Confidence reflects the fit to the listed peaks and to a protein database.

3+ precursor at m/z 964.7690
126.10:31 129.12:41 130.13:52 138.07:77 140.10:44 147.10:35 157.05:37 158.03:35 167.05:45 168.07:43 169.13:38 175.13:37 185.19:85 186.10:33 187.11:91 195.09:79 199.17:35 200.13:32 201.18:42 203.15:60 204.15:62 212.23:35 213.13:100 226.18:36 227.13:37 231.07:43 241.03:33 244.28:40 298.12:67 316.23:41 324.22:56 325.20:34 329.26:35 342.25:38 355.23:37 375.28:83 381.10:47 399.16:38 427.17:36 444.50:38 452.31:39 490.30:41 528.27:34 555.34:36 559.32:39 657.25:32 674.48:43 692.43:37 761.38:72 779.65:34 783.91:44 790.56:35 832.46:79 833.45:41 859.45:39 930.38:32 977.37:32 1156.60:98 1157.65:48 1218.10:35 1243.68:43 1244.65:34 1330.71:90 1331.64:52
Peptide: ETEGEEQAQLLHVSSPNLASDS[+79.9663]DLSR (likely); alternatively ETEGEEQAQLLHVSSPNLAS[+79.9663]DSDLSR (long shot)
Source protein: Potassium voltage-gated channel subfamily A member 1 (Kcna1, P16388); Observed mass: 2891.285 Da
Interpreted peaks (first sequence): y11-H3PO4 at 1156.60 | y3 at 375.28 | y8-H3PO4 at 832.46 | y7-H3PO4 at 761.38 | a2 at 203.15 | b2 at 231.07 | y12-H3PO4 at 1243.68 | y4 at 490.30 | y8-H3PO4 isotope at 833.45 | y5-H3PO4 at 559.32 | y7 at 859.45 | y1 at 175.13 | y12-H3PO4 isotope at 1244.65 | y8 at 930.38 | y5 at 657.25

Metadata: Taxon: Mus musculus. These spectra were measured on Orbitrap Fusion Lumos. Fragment masses are of low resolution, good to about 0.5 m/z.